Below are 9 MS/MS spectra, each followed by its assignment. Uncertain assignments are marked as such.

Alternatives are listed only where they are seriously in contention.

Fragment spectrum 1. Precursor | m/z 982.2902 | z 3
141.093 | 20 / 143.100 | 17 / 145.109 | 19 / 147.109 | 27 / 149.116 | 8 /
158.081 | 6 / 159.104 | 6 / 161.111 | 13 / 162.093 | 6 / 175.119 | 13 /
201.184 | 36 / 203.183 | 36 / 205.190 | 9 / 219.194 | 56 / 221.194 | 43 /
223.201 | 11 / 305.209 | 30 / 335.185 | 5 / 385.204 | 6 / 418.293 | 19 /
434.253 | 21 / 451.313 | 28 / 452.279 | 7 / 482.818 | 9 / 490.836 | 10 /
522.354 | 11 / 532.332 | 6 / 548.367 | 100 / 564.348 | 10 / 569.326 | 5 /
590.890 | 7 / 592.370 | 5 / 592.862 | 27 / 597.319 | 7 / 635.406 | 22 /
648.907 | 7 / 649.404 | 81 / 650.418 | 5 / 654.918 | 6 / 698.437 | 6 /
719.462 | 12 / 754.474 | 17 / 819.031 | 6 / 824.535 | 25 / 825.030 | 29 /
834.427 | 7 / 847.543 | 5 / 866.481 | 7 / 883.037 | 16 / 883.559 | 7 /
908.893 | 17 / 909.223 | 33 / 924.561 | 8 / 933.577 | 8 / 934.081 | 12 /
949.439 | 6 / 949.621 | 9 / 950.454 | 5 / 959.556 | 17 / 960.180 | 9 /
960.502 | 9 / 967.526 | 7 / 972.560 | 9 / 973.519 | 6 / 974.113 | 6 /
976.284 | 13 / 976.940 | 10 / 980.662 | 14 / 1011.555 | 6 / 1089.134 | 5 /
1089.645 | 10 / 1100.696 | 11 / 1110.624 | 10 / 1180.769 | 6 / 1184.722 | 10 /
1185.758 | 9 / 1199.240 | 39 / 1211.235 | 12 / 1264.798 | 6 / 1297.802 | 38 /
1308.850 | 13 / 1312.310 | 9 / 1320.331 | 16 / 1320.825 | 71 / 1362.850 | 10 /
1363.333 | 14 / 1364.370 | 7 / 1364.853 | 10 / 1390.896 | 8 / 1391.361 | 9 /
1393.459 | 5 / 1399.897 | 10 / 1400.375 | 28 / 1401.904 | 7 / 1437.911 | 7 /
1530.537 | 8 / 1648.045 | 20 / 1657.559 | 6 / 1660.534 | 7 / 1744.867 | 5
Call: no peptide assigned

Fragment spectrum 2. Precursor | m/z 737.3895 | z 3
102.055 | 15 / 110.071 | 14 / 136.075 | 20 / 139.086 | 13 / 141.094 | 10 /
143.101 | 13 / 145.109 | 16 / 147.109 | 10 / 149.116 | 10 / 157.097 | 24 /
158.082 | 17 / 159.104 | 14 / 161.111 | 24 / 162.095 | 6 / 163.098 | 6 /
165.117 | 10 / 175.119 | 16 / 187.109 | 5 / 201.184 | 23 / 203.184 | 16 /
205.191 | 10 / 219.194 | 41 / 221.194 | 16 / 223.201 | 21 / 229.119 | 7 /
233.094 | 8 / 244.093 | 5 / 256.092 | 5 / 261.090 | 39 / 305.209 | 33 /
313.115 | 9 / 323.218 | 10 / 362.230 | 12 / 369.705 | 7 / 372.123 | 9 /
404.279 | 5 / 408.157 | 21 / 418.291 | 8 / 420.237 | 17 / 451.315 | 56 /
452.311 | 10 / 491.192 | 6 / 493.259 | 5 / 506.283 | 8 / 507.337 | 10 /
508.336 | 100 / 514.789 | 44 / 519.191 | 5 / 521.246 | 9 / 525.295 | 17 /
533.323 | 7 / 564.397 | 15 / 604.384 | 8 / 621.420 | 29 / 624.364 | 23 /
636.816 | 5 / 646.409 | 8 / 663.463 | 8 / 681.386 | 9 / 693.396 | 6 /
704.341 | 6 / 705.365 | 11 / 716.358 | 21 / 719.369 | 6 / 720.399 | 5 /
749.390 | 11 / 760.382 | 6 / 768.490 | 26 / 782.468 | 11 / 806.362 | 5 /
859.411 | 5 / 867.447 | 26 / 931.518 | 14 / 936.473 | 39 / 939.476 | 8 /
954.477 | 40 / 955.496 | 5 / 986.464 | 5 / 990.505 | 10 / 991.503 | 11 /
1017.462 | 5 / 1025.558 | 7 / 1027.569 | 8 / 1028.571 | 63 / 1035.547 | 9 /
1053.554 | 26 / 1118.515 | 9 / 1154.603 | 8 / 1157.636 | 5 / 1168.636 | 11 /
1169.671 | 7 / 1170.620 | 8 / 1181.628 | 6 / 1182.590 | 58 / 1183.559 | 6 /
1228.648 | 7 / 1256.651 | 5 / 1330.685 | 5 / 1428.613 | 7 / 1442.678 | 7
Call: [+304.2054]-GYVGGESVEPM[+31.9898]FIGK[+304.2054] (strong)
Precursor mass error: -3.8 ppm | Share of listed intensity explained: 53% | Bond coverage: 13 of 14
Marked peaks:
m/z 451.315: y1
m/z 508.336: y2
m/z 621.420: y3
m/z 768.490: y4
m/z 931.518: y5
m/z 1028.571: y6
m/z 514.789: y6++
m/z 362.230: b1
m/z 525.295: b2
m/z 624.364: b3
m/z 681.386: b4
m/z 867.447: b6
m/z 954.477: b7
m/z 1053.554: b8
m/z 1182.590: b9
m/z 1442.678: b11
m/z 720.399: b5-H2O
m/z 936.473: b7-H2O
m/z 1035.547: b8-H2O
m/z 1025.558: a8
m/z 157.097: VG internal
m/z 187.109: SV internal
m/z 229.119: VE internal
m/z 233.094: PM[+31.9898]-CO internal
m/z 244.093: GGE internal
m/z 261.090: PM[+31.9898] internal
m/z 408.157: PM[+31.9898]F internal
m/z 102.055: E immonium
m/z 136.075: Y immonium
m/z 305.209: intact tag

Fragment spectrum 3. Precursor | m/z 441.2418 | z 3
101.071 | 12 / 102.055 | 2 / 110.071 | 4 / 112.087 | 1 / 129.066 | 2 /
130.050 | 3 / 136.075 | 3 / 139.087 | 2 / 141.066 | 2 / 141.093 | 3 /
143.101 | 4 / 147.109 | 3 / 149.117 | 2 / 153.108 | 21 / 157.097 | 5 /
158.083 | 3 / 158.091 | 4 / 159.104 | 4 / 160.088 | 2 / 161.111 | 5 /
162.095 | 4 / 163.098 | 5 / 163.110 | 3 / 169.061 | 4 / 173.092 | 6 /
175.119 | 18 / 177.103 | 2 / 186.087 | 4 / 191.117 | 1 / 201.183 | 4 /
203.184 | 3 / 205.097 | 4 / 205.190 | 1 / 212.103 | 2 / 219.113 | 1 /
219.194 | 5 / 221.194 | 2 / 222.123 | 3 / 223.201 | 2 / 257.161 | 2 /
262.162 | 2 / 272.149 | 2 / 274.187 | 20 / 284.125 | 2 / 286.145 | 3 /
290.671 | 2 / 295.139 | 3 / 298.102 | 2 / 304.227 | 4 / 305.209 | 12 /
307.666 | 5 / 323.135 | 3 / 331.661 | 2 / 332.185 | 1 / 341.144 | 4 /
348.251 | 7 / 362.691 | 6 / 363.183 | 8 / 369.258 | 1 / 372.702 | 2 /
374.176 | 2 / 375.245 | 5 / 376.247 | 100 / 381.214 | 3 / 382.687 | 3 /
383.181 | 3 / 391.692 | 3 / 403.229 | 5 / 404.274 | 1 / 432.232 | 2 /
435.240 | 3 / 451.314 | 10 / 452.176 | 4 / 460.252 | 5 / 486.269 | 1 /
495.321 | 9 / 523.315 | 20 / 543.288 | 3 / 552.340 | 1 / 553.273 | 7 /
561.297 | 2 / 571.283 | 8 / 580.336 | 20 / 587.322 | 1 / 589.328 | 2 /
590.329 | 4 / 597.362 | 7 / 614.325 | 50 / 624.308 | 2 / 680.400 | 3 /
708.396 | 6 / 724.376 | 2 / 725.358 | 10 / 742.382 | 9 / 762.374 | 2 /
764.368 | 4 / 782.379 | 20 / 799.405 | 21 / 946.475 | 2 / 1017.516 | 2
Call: [+304.2054]-AFGQAT[-18.0106]GEVR (moderate)
Marked peaks:
m/z 175.119: y1
m/z 274.187: y2
m/z 403.229: y3
m/z 460.252: y4
m/z 543.288: y5
m/z 272.149: y5++
m/z 614.325: y6
m/z 307.666: y6++
m/z 742.382: y7
m/z 799.405: y8
m/z 946.475: y9
m/z 376.247: b1
m/z 523.315: b2
m/z 580.336: b3
m/z 708.396: b4
m/z 158.091: y1-NH3
m/z 257.161: y2-NH3
m/z 724.376: y7-H2O
m/z 725.358: y7-NH3
m/z 362.691: y7-H2O++
m/z 363.183: y7-NH3++
m/z 782.379: y8-NH3
m/z 391.692: y8-NH3++
m/z 348.251: a1
m/z 495.321: a2
m/z 552.340: a3
m/z 680.400: a4
m/z 435.240: precursor-H2O+++
m/z 141.066: T[-18.0106]G internal
m/z 177.103: FG-CO internal
m/z 186.087: GQ internal
m/z 205.097: FG internal
m/z 212.103: AT[-18.0106]G internal
m/z 341.144: AT[-18.0106]GE internal
m/z 101.071: Q immonium
m/z 102.055: E immonium
m/z 112.087: R-NH3 immonium

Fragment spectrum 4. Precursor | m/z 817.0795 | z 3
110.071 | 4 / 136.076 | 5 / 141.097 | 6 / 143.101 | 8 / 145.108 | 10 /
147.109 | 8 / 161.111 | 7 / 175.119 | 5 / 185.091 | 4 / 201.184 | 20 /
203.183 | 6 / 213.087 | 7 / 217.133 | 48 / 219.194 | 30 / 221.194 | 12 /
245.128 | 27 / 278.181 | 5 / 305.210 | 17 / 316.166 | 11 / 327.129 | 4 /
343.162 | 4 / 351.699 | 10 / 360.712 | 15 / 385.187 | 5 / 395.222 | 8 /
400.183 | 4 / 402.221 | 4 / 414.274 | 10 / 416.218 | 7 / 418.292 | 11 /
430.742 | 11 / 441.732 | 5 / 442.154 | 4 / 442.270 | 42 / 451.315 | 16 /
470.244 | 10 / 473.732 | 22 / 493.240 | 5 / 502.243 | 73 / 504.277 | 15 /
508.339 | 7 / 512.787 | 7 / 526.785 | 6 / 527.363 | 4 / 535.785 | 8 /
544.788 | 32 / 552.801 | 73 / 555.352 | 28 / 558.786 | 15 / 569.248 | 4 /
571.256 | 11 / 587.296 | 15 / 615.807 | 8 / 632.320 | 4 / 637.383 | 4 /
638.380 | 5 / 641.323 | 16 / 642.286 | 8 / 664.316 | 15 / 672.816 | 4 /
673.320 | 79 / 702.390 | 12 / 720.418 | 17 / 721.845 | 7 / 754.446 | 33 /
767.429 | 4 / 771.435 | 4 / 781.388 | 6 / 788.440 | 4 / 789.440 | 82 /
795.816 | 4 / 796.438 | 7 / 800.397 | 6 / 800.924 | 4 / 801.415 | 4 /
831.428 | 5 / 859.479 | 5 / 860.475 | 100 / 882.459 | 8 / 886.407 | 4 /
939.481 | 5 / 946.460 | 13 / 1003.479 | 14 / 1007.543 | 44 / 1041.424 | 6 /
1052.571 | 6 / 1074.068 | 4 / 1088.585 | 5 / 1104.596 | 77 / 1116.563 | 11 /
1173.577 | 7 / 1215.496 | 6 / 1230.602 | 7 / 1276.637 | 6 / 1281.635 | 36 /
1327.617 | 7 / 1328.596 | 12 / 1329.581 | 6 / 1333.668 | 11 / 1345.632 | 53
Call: [+304.2054]-HLM[+15.9949]EDGLGGDPFAS[-18.0106]PDGK[+304.2054] (strong)
Precursor mass error: -1.6 ppm | Share of listed intensity explained: 75% | Bond coverage: 16 of 17
Marked peaks:
m/z 451.315: y1
m/z 508.339: y2
m/z 720.418: y4
m/z 360.712: y4++
m/z 789.440: y5
m/z 395.222: y5++
m/z 860.475: y6
m/z 430.742: y6++
m/z 1007.543: y7
m/z 504.277: y7++
m/z 1104.596: y8
m/z 552.801: y8++
m/z 1276.637: y10
m/z 1333.668: y11
m/z 442.270: b1
m/z 555.352: b2
m/z 278.181: b2++
m/z 702.390: b3
m/z 351.699: b3++
m/z 831.428: b4
m/z 416.218: b4++
m/z 946.460: b5
m/z 473.732: b5++
m/z 1003.479: b6
m/z 502.243: b6++
m/z 1116.563: b7
m/z 558.786: b7++
m/z 1173.577: b8
m/z 587.296: b8++
m/z 1230.602: b9
m/z 615.807: b9++
m/z 1345.632: b10
m/z 673.320: b10++
m/z 721.845: b11++
m/z 771.435: y5-H2O
m/z 767.429: b4-CH4SO
m/z 882.459: b5-CH4SO
m/z 939.481: b6-CH4SO
m/z 493.240: b6-H2O++
m/z 1052.571: b7-CH4SO
m/z 1281.635: b10-CH4SO
m/z 1327.617: b10-H2O
m/z 664.316: b10-H2O++
m/z 414.274: a1
m/z 527.363: a2
m/z 185.091: DP-CO internal
m/z 213.087: DP internal
m/z 217.133: PF-CO internal
m/z 245.128: PF internal
m/z 316.166: PFA internal
m/z 327.129: GGDP internal
m/z 343.162: DGLG internal
m/z 385.187: PFAS[-18.0106] internal
m/z 110.071: H immonium
m/z 305.210: intact tag

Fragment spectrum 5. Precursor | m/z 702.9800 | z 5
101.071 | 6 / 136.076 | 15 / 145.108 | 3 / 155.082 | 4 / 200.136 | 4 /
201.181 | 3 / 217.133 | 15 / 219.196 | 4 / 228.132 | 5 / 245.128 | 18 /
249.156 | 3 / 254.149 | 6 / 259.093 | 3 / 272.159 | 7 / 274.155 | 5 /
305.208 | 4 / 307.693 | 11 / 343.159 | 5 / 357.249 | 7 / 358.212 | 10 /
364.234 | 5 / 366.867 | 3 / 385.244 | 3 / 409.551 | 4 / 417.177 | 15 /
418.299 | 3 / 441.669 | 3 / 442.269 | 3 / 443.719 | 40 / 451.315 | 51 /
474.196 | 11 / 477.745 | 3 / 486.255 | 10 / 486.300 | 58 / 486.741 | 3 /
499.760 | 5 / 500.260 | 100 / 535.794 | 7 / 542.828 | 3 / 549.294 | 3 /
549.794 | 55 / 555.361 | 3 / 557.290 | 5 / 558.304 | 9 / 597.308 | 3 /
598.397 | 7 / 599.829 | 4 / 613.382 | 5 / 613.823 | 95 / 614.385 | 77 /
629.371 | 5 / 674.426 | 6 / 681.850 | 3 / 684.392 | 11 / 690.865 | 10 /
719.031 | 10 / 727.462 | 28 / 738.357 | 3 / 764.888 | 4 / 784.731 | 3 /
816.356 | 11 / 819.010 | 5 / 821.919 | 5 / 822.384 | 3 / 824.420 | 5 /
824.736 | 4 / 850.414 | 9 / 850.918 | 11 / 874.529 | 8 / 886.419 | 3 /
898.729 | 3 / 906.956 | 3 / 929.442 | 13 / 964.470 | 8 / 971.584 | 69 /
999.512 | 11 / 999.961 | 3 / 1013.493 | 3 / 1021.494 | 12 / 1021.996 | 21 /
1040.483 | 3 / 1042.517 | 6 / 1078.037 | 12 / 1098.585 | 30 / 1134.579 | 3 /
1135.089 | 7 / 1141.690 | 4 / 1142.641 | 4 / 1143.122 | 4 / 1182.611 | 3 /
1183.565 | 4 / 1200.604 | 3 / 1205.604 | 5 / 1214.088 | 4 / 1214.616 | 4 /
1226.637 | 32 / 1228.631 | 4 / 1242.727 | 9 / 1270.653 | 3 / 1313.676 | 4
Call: [+304.2054]-HDSQNLVQPGFDGLN[+0.9840]NLITGLPFLYK[+304.2054] with an M+1 precursor (moderate); or [+304.2054]-HDSQNLVQPGFDGLNN[+0.9840]LITGLPFLYK[+304.2054] with an M+1 precursor (very weak)
Marked peaks (top candidate):
m/z 451.315: y1
m/z 614.385: y2
m/z 307.693: y2++
m/z 727.462: y3
m/z 364.234: y3++
m/z 874.529: y4
m/z 971.584: y5
m/z 486.300: y5++
m/z 1141.690: y7
m/z 1242.727: y8
m/z 1142.641: y18++
m/z 442.269: b1
m/z 557.290: b2
m/z 886.419: b5
m/z 443.719: b5++
m/z 999.512: b6
m/z 500.260: b6++
m/z 1098.585: b7
m/z 549.794: b7++
m/z 1226.637: b8
m/z 613.823: b8++
m/z 690.865: b10++
m/z 821.919: b12++
m/z 850.414: b13++
m/z 906.956: b14++
m/z 964.470: b15++
m/z 1021.494: b16++
m/z 1078.037: b17++
m/z 1134.579: b18++
m/z 681.850: b10-H2O++
m/z 155.082: PG internal
m/z 217.133: PF-CO internal
m/z 228.132: NL internal
m/z 245.128: PF internal
m/z 254.149: ITG-H2O internal
m/z 272.159: ITG internal
m/z 343.159: LN[+0.9840]N internal
m/z 358.212: LPF internal
m/z 385.244: LITG internal
m/z 417.177: PGFD internal
m/z 474.196: PGFDG internal
m/z 101.071: Q immonium
m/z 136.076: Y immonium
m/z 850.918: b13++ iso1
m/z 1021.996: b16++ iso1
m/z 1135.089: b18++ iso1

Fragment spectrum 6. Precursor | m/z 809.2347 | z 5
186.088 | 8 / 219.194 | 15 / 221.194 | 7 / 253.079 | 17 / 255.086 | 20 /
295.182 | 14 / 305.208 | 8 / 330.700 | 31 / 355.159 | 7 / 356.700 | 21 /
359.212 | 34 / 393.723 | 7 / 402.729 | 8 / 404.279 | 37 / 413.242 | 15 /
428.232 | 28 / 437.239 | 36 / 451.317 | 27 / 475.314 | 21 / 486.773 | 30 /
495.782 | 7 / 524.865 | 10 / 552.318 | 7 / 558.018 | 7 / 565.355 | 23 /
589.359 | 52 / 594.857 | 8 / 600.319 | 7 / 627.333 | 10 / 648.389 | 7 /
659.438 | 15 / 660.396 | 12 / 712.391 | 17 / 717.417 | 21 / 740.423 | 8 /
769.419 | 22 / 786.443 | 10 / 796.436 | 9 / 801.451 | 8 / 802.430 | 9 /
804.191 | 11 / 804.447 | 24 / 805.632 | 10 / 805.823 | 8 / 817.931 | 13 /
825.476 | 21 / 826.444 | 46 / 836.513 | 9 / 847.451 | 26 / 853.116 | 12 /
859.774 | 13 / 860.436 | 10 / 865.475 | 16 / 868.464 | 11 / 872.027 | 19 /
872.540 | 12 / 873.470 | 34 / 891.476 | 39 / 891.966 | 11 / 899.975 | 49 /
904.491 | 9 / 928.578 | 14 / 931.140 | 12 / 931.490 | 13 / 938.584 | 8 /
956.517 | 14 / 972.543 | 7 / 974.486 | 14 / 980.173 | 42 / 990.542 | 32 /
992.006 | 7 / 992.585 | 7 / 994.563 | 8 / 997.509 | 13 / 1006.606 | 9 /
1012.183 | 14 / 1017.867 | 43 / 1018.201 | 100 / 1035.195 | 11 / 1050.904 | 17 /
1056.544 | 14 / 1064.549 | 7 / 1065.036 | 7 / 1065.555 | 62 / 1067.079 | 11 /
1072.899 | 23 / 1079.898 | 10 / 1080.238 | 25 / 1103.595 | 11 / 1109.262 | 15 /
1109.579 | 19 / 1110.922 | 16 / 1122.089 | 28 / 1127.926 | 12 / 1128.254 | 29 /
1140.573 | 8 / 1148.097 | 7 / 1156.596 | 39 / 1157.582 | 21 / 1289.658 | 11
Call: [+304.2054]-VANAGSSVLFTIHQPSSEIFNSFDHLILM[+15.9949]NK[+304.2054] with an M+1 precursor (very strong)
Share of listed intensity explained: 62% | Bond coverage: 25 of 30
Marked peaks:
m/z 451.317: y1
m/z 565.355: y2
m/z 712.391: y3
m/z 356.700: y3++
m/z 825.476: y4
m/z 413.242: y4++
m/z 594.857: y7++
m/z 769.419: y10++
m/z 826.444: y11++
m/z 899.975: y12++
m/z 600.319: y12+++
m/z 956.517: y13++
m/z 1064.549: y15++
m/z 1156.596: y17++
m/z 859.774: y19+++
m/z 931.140: y21+++
m/z 980.173: y22+++
m/z 1017.867: y23+++
m/z 1050.904: y24+++
m/z 1079.898: y25+++
m/z 1127.926: y27+++
m/z 404.279: b1
m/z 475.314: b2
m/z 589.359: b3
m/z 660.396: b4
m/z 717.417: b5
m/z 804.447: b6
m/z 891.476: b7
m/z 990.542: b8
m/z 801.451: b13++
m/z 865.475: b14++
m/z 1065.555: b18++
m/z 1122.089: b19++
m/z 997.509: b25+++
m/z 1035.195: b26+++
m/z 1072.899: b27+++
m/z 817.931: y11-NH3++
m/z 1148.097: y17-NH3++
m/z 786.443: b6-H2O
m/z 873.470: b7-H2O
m/z 972.543: b8-H2O
m/z 1056.544: b18-H2O++
m/z 805.632: precursor-NH3^5
m/z 186.088: AN internal
m/z 1018.201: y23+++ iso1
m/z 1080.238: y25+++ iso1
m/z 1128.254: y27+++ iso1

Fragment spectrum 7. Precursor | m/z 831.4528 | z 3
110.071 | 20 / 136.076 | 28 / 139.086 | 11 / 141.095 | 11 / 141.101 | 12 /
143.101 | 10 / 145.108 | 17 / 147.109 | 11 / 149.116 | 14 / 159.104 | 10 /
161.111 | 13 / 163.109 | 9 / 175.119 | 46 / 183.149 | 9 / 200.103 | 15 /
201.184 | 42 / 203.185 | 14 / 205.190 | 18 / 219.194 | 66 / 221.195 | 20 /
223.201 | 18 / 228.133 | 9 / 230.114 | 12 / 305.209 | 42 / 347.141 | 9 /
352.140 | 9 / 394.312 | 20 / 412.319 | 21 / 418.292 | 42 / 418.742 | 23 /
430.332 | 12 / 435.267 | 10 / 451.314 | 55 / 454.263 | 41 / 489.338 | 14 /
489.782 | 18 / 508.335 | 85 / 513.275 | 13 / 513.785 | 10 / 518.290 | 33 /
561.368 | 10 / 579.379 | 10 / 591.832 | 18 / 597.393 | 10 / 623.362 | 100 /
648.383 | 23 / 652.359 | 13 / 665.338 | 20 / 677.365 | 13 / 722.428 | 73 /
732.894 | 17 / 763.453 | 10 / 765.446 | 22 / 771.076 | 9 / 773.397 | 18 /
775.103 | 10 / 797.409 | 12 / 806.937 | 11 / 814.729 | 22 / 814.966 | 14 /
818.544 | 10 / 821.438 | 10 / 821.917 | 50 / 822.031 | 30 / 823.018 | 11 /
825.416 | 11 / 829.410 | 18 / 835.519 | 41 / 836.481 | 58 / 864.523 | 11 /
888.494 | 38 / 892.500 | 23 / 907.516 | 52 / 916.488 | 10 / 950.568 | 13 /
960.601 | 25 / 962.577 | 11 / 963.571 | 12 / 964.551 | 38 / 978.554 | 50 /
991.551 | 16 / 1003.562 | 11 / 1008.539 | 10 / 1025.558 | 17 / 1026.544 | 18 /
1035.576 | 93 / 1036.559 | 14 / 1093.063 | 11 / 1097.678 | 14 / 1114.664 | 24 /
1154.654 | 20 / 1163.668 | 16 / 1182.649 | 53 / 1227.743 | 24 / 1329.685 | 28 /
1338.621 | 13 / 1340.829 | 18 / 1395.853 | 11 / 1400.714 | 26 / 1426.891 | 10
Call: [+304.2054]-LAM[+31.9898]LAAAGFM[+15.9949]AQELVDGK[+304.2054] (strong)
Precursor mass error: +3.6 ppm | Share of listed intensity explained: 41% | Bond coverage: 17 of 17
Marked peaks:
m/z 451.314: y1
m/z 508.335: y2
m/z 623.362: y3
m/z 722.428: y4
m/z 835.519: y5
m/z 964.551: y6
m/z 1163.668: y8
m/z 418.292: b1
m/z 489.338: b2
m/z 652.359: b3
m/z 765.446: b4
m/z 836.481: b5
m/z 907.516: b6
m/z 978.554: b7
m/z 1035.576: b8
m/z 1182.649: b9
m/z 1329.685: b10
m/z 1400.714: b11
m/z 1154.654: a9
m/z 200.103: AAG internal
m/z 305.209: intact tag

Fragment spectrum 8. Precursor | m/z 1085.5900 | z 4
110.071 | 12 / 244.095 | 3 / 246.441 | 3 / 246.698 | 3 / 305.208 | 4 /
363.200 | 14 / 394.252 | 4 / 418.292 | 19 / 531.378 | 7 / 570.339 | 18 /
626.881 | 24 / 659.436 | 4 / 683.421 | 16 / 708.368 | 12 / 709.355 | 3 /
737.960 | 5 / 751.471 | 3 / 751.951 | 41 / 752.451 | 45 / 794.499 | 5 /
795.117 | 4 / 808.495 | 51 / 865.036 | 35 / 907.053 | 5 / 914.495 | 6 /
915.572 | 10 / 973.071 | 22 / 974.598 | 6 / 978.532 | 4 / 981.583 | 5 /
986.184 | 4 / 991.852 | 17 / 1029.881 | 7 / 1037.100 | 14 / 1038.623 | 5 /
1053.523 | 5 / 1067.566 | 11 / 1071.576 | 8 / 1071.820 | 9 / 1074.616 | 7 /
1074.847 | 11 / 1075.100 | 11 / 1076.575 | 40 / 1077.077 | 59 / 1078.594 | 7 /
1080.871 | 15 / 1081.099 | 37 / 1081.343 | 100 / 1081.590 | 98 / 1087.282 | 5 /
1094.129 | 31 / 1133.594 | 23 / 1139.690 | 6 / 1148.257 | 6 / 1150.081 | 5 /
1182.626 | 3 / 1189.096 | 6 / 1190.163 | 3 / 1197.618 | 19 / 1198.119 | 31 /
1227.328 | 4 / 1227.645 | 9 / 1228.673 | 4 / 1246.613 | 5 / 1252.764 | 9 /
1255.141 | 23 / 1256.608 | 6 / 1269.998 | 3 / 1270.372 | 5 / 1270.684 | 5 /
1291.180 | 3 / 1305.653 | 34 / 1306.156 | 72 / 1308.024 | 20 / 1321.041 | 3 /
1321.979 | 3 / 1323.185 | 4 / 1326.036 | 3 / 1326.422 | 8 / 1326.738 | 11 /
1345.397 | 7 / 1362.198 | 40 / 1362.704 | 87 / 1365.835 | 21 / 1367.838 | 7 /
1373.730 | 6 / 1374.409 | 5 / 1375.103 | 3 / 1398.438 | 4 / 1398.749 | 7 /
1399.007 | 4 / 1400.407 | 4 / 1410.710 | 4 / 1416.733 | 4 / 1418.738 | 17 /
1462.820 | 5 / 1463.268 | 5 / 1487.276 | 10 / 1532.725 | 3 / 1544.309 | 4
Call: [+304.2054]-IIQHTLEIIHLLTDQNPVQVVVDAIINSGPREDSTR with an M+1 precursor (strong)
Share of listed intensity explained: 79% | Bond coverage: 17 of 35
Marked peaks:
m/z 363.200: y3
m/z 708.368: y13++
m/z 914.495: y17++
m/z 1076.575: y20++
m/z 1133.594: y21++
m/z 1197.618: y22++
m/z 1255.141: y23++
m/z 1305.653: y24++
m/z 1362.198: y25++
m/z 1418.738: y26++
m/z 1487.276: y27++
m/z 991.852: y27+++
m/z 1227.328: y33+++
m/z 1269.998: y34+++
m/z 418.292: b1
m/z 531.378: b2
m/z 659.436: b3
m/z 1139.690: b7
m/z 570.339: b7++
m/z 1252.764: b8
m/z 626.881: b8++
m/z 1365.835: b9
m/z 683.421: b9++
m/z 751.951: b10++
m/z 808.495: b11++
m/z 865.036: b12++
m/z 915.572: b13++
m/z 973.071: b14++
m/z 1037.100: b15++
m/z 1094.129: b16++
m/z 795.117: b18+++
m/z 1067.566: y20-H2O++
m/z 1189.096: y22-NH3++
m/z 1246.613: y23-NH3++
m/z 907.053: b13-NH3++
m/z 1081.099: precursor-NH3++++
m/z 110.071: H immonium
m/z 752.451: b10++ iso1
m/z 1077.077: y20++ iso1
m/z 1081.343: precursor-NH3++++ iso1
m/z 1081.590: precursor-NH3++++ iso2
m/z 1198.119: y22++ iso1
m/z 1306.156: y24++ iso1
m/z 1362.704: y25++ iso1

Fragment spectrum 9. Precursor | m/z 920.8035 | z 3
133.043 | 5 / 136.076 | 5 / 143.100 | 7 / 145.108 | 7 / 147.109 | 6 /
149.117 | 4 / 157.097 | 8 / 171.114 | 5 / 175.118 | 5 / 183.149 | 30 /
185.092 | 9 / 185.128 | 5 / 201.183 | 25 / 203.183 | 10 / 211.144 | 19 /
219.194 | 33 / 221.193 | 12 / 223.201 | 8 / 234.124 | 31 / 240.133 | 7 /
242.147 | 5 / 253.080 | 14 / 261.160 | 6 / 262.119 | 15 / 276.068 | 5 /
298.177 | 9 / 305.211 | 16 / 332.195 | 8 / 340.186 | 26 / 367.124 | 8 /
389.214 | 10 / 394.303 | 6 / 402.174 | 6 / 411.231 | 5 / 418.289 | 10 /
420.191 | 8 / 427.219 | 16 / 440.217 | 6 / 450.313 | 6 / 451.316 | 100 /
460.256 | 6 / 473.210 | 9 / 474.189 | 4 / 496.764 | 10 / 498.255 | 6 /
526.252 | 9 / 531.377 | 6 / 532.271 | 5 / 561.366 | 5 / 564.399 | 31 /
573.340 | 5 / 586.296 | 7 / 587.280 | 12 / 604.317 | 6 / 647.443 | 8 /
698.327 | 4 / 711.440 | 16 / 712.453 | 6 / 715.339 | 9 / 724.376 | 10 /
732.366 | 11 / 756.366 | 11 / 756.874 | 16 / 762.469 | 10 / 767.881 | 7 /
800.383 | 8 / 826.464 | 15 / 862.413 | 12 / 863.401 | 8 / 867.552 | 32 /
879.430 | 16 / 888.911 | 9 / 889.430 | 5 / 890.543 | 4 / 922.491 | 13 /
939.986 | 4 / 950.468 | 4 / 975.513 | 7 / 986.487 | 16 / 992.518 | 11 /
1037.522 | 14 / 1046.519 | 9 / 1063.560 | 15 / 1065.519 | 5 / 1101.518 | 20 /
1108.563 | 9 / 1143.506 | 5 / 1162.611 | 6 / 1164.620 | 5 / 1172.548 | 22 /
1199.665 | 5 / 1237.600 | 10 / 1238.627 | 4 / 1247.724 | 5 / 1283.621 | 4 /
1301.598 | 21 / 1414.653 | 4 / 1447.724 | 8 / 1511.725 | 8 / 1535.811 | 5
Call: NFGTALQFLAVSPIEADC[+57.0215]DM[+15.9949]IK[+304.2054] (very strong)
Precursor mass error: +2.5 ppm | Share of listed intensity explained: 65% | Bond coverage: 17 of 21
Marked peaks:
m/z 451.316: y1
m/z 564.399: y2
m/z 711.440: y3
m/z 826.464: y4
m/z 986.487: y5
m/z 1101.518: y6
m/z 1172.548: y7
m/z 1301.598: y8
m/z 1511.725: y10
m/z 756.366: y10++
m/z 262.119: b2
m/z 420.191: b4
m/z 604.317: b6
m/z 732.366: b7
m/z 879.430: b8
m/z 992.518: b9
m/z 1063.560: b10
m/z 1162.611: b11
m/z 762.469: y4-CH4SO
m/z 922.491: y5-CH4SO
m/z 1037.522: y6-CH4SO
m/z 1108.563: y7-CH4SO
m/z 1237.600: y8-CH4SO
m/z 724.376: y10-CH4SO++
m/z 402.174: b4-H2O
m/z 473.210: b5-H2O
m/z 474.189: b5-NH3
m/z 586.296: b6-H2O
m/z 587.280: b6-NH3
m/z 715.339: b7-NH3
m/z 862.413: b8-NH3
m/z 1046.519: b10-NH3
m/z 234.124: a2
m/z 157.097: SP-CO internal
m/z 171.114: AV internal
m/z 183.149: PI-CO internal
m/z 185.092: SP internal
m/z 185.128: AL internal
m/z 211.144: PI internal
m/z 242.147: LQ internal
m/z 261.160: FL internal
m/z 298.177: SPI internal
m/z 332.195: FLA internal
m/z 340.186: PIE internal
m/z 389.214: LQF internal
m/z 427.219: SPIE internal
m/z 460.256: ALQF internal
m/z 526.252: PIEAD internal
m/z 133.043: C(cam) immonium
m/z 305.211: intact tag
m/z 756.874: y10++ iso1

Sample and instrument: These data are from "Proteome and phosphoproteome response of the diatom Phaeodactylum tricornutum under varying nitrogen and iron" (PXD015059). Derived from Phaeodactylum tricornutum. Trypsin digestion, iTRAQ 8-plex labelling, fractionation, IMAC phosphopeptide enrichment for phospho runs, LC-MS/MS on LTQ Orbitrap Velos or Velos Pro. The proteins underwent trypsin digestion. Mass spectrometer used: LTQ Orbitrap Velos.